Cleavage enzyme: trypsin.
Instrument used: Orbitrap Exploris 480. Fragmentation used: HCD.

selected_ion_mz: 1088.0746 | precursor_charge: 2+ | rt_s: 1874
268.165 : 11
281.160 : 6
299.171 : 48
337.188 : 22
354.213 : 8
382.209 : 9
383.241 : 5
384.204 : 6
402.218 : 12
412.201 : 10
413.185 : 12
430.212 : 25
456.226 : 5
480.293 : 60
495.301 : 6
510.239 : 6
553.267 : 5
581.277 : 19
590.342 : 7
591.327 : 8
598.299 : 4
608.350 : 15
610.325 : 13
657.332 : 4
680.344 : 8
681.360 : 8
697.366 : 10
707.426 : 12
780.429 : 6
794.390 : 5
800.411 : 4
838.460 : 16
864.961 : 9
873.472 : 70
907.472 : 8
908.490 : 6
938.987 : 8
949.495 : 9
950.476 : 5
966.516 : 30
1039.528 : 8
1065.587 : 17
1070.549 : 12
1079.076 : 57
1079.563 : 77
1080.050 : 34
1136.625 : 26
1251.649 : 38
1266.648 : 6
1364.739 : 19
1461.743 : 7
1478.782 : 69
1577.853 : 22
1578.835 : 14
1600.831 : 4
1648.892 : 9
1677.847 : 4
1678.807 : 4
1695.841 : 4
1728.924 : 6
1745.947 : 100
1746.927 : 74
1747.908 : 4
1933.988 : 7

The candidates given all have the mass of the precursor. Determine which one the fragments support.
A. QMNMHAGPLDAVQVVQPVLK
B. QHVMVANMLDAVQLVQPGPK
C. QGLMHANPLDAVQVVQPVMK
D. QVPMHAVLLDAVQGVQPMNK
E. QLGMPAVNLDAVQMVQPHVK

Which one? E, QLGMPAVNLDAVQMVQPHVK. Matched ions (b and y): 0 for A, 0 for B, 6 for C, 1 for D and 23 for E.

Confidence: firm
Peak identities: {"268.165": "internal PAV", "281.160": "b3-H2O", "299.171": "b3", "382.209": "internal PAVN", "383.241": "y3", "402.218": "a4", "412.201": "b4-H2O", "413.185": "b4-NH3", "430.212": "b4", "456.226": "internal MVQP", "480.293": "y4", "510.239": "b5-NH3", "581.277": "b6-NH3", "591.327": "y5-NH3", "598.299": "b6", "608.350": "y5", "680.344": "b7-NH3", "697.366": "b7", "707.426": "y6", "780.429": "y14-H2O++", "794.390": "b8-NH3", "838.460": "y7", "864.961": "y16-NH3++", "873.472": "y16++", "907.472": "b9-NH3", "938.987": "y17++", "949.495": "y8-NH3", "966.516": "y8", "1039.528": "b10", "1065.587": "y9", "1079.076": "p-H2O++", "1079.563": "p-NH3++", "1136.625": "y10", "1251.649": "y11", "1364.739": "y12", "1461.743": "y13-NH3", "1478.782": "y13", "1577.853": "y14", "1648.892": "y15", "1677.847": "b16-H2O", "1678.807": "b16-NH3", "1695.841": "b16", "1728.924": "y16-NH3", "1745.947": "y16", "1933.988": "y18"}